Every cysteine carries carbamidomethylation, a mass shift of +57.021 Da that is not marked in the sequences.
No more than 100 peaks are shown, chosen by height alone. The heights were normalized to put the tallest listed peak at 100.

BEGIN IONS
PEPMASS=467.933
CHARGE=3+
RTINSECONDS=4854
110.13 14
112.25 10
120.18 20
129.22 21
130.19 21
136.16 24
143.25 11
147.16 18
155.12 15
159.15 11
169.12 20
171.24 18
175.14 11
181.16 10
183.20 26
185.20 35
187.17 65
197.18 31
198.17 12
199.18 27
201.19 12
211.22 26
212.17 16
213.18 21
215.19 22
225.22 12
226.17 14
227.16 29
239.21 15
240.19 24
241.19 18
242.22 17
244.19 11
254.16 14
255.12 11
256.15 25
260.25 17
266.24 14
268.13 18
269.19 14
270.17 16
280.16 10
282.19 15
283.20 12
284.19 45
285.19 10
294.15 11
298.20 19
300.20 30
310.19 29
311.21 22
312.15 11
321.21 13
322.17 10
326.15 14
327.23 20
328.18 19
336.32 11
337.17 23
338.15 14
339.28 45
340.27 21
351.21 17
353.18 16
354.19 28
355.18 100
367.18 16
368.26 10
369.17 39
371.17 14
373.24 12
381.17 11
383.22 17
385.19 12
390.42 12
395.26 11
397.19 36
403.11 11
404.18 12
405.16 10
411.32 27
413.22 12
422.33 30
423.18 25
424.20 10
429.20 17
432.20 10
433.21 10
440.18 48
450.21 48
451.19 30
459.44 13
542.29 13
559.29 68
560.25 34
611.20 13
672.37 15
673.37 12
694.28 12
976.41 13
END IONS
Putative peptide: TPETLSTLGELLK
P(correct): 99%
Elemental formula: C62H108N14O22
Cleavages seen: 8 of 12
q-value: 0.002
From protein: Uncharacterized protein (SPN3US_0228, G5DEX1)
Residues: 160-172
Protein's organism: Salmonella phage
Measured neutral mass: 1400.777 Da
Residues the ladder does not order: T1-P2, E3-T4, S6-T7, G9-E10
Fragment ions: 147.16 [y1], 187.17 [y3++], 199.18 [b2], 260.25 [y2], 300.20 [a3], 355.18 [y3-H2O], 373.24 [y3], 429.20 [b4], 542.29 [b5], 559.29 [y5], 560.25 [y5 iso1], 672.37 [y6]

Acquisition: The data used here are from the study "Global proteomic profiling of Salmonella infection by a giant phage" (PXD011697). organism=Salmonella phage SPN3US. Cleaved with trypsin. MS used: Orbitrap Fusion Lumos. The fragment scans are low resolution (about ±0.5 m/z).